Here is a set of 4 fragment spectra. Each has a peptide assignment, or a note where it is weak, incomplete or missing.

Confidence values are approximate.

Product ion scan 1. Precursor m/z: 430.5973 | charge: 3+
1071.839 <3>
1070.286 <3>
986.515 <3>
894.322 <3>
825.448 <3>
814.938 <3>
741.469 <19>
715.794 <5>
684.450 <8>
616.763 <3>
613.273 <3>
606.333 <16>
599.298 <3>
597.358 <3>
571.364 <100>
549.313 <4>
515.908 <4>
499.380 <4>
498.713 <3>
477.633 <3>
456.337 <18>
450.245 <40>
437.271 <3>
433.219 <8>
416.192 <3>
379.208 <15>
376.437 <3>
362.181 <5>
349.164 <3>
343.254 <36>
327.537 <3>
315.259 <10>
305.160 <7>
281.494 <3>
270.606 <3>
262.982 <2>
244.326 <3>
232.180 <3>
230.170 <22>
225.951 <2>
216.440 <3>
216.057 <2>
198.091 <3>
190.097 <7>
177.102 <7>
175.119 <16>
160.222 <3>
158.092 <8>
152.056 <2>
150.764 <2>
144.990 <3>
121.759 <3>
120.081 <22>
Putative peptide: [+229.1629]-LIDIGVAGFR
How sure: low
Competing matches: [+229.1629]-LIDLGVAGFR - low
The sequence fits with Ile and with Leu.
Assigned peaks for the first candidate:
| m/z | ion |
|---|---|
| 120.081 | imm F |
| 158.092 | y1-NH3 |
| 175.119 | y1 |
| 230.170 | cleaved tag |
| 305.160 | y2-NH3 |
| 315.259 | a1 |
| 343.254 | b1 |
| 362.181 | y3-NH3 |
| 379.208 | y3 |
| 433.219 | y4-NH3 |
| 450.245 | y4 |
| 456.337 | b2 |
| 549.313 | y5 |
| 571.364 | b3 |
| 606.333 | y6 |
| 684.450 | b4 |
| 741.469 | b5 |

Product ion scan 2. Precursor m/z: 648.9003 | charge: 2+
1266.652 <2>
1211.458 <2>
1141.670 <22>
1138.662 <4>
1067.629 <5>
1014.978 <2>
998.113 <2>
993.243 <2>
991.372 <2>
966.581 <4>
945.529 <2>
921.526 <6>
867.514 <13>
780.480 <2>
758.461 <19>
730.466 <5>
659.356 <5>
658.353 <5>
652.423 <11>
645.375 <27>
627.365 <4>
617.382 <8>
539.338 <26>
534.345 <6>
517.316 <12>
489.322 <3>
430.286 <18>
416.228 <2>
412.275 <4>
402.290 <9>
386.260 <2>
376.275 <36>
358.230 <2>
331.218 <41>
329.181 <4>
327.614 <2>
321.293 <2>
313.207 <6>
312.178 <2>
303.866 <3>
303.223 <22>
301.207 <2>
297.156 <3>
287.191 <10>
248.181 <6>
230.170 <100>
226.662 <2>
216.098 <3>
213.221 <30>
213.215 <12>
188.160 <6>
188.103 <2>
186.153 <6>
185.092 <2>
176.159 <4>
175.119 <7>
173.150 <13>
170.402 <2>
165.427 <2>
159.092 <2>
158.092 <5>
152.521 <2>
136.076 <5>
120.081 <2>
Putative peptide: [+229.1629]-TVSQLYK[+229.1629]
How sure: very high
Backbone bonds with an ion: 6 of 6
Assigned peaks:
| m/z | ion |
|---|---|
| 136.076 | imm Y |
| 188.103 | internal-SQ-CO |
| 216.098 | internal-SQ |
| 230.170 | cleaved tag |
| 303.223 | a1 |
| 329.181 | internal-SQL |
| 331.218 | b1 |
| 376.275 | y1 |
| 402.290 | a2 |
| 412.275 | b2-H2O |
| 430.286 | b2 |
| 489.322 | a3 |
| 517.316 | b3 |
| 539.338 | y2 |
| 617.382 | a4 |
| 627.365 | b4-H2O |
| 645.375 | b4 |
| 652.423 | y3 |
| 730.466 | a5 |
| 758.461 | b5 |
| 780.480 | y4 |
| 867.514 | y5 |
| 921.526 | b6 |
| 966.581 | y6 |

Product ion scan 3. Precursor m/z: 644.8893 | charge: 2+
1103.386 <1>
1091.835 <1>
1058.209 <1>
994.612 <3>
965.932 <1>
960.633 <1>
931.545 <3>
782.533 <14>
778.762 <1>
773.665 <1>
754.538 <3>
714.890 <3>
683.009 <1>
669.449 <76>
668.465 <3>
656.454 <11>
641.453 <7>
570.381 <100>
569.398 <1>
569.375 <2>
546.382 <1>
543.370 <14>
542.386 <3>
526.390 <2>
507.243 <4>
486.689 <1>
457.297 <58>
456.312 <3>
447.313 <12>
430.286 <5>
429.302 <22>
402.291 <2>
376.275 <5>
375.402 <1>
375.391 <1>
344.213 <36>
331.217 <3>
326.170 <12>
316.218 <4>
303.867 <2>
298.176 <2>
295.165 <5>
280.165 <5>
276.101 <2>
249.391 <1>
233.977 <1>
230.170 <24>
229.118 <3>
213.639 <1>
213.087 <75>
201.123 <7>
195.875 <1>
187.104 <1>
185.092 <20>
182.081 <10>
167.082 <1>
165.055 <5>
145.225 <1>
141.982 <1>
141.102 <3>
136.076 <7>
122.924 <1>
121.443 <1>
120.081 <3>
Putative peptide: [+229.1629]-NILVIPDLY
How sure: very high
Backbone bonds with an ion: 7 of 8
Assigned peaks:
| m/z | ion |
|---|---|
| 136.076 | imm Y |
| 182.081 | y1 |
| 185.092 | internal-PD-CO |
| 201.123 | internal-DL-CO |
| 213.087 | internal-PD |
| 229.118 | internal-DL |
| 230.170 | cleaved tag |
| 295.165 | y2 |
| 316.218 | a1 |
| 326.170 | internal-IPD |
| 344.213 | b1 |
| 429.302 | a2 |
| 457.297 | b2 |
| 507.243 | y4 |
| 542.386 | a3 |
| 570.381 | b3 |
| 641.453 | a4 |
| 669.449 | b4 |
| 754.538 | a5 |
| 782.533 | b5 |
| 994.612 | b7 |

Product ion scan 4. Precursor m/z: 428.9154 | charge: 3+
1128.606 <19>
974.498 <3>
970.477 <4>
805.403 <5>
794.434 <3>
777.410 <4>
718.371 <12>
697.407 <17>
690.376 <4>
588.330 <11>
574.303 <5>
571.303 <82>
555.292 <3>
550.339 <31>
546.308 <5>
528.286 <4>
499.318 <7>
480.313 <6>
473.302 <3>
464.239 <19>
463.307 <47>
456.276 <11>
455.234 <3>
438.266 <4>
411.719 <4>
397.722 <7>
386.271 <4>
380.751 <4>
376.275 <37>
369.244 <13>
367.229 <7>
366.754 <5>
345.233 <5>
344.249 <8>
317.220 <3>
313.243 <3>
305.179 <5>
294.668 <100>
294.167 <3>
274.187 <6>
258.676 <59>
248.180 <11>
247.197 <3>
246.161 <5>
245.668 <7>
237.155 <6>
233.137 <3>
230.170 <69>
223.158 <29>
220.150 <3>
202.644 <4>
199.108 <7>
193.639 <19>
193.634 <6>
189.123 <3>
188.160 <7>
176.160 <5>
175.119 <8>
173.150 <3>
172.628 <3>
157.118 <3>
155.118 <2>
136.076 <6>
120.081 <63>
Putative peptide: [+229.1629]-SRSSFDK[+229.1629]
How sure: very low
Competing matches: [+229.1629]-ESTQHPK[+229.1629] - very low
The fragments do not clearly separate these candidates.
Assigned peaks for the first candidate:
| m/z | ion |
|---|---|
| 120.081 | imm F |
| 230.170 | cleaved tag |
| 237.155 | b2²⁺ |
| 376.275 | y1 |
| 397.722 | b5²⁺ |
| 455.234 | b6²⁺ |
| 456.276 | b2-NH3 |
| 473.302 | b2 |
| 777.410 | b5-NH3 |
| 794.434 | b5 |

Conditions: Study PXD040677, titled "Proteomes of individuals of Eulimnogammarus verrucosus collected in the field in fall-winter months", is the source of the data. Seasonal, sex-specific whole-body proteome dynamics of the winter-reproducing Lake Baikal amphipod Eulimnogammarus verrucosus were studied in field-collected adults sampled in September, November, December, January and June. Animals were multiplexed with TMT 10-plex labelling. Recorded for this sample: organism: Eulimnogammarus verrucosus; material: whole body; setting: lake littoral, field collected. Proteolysis was carried out with trypsin. Acquisition was done on Q Exactive HF. Note that fragments of known charge are reported as if singly charged.